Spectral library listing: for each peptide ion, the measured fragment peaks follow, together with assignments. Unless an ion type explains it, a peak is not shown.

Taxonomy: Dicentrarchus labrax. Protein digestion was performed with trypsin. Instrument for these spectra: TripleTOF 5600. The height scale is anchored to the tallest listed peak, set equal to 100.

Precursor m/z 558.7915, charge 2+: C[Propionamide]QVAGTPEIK
147.056 4 = a1
260.195 11 = y2
303.112 24 = b2
402.178 15 = b3
473.217 4 = b4
486.288 35 = y4
550.279 7 = prec-17(2+)
626.350 8 = y6-18
644.372 17 = y6
697.400 4 = y7-18
715.391 54 = y7
796.460 6 = y8-18
814.469 71 = y8
942.524 4 = y9
1116.566 100 = prec
Probability: 99%

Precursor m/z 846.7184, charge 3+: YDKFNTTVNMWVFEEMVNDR
175.117 4 = y1
286.158 9 = internal WV
404.184 13 = y3
432.175 6 = internal NMW
503.251 15 = y4
537.242 6 = b4-17
607.774 9 = b10(2+)
634.300 36 = y5
668.306 9 = b5
750.347 6 = b12(2+)
763.345 43 = y6
892.394 51 = y7
1018.462 6 = b16(2+)
1039.453 100 = y8
1083.511 9 = b9
1120.525 4 = y9-18
1138.528 51 = y9
1214.561 15 = b10
1324.605 19 = y10
1382.616 6 = b11-18
Probability: 99%